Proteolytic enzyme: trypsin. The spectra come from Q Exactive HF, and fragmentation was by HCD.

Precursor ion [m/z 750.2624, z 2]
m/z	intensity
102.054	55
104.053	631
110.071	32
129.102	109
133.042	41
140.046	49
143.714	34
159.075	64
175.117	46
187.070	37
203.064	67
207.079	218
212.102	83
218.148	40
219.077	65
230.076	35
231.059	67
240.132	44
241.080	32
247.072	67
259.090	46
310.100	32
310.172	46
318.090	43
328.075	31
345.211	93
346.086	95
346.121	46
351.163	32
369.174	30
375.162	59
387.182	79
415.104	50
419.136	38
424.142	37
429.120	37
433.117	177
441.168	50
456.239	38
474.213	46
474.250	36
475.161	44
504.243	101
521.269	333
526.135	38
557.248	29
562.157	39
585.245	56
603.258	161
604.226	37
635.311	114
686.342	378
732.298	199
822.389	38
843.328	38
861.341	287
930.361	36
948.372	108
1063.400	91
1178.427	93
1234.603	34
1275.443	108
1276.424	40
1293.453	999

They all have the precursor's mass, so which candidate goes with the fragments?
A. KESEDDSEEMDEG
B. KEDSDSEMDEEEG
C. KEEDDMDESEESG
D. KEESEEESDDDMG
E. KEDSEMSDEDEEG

D = KEESEEESDDDMG. The matched b and y ions number 1 for A, 0 for B, 1 for C, 10 for D and 0 for E.

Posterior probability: 90%
Peak labels:
207.08: y2
387.18: b3
474.21: b4
603.26: b5
732.30: b6
861.34: b7
948.37: b8
1063.40: b9
1178.43: b10
1293.45: b11
240.13: b2-18
369.17: b3-18
585.25: b5-18
843.33: b7-18
930.36: b8-18
1275.44: b11-18
1276.42: b11-17
203.06: SD internal
219.08: DM-28 internal
231.06: DD internal
241.08: EE-18 internal
247.07: DM internal
259.09: EE internal
318.09: SDD internal
346.09: DDD internal
346.12: EES internal
433.12: SDDD internal
475.16: EESE internal
102.05: imm(E)
104.05: imm(M)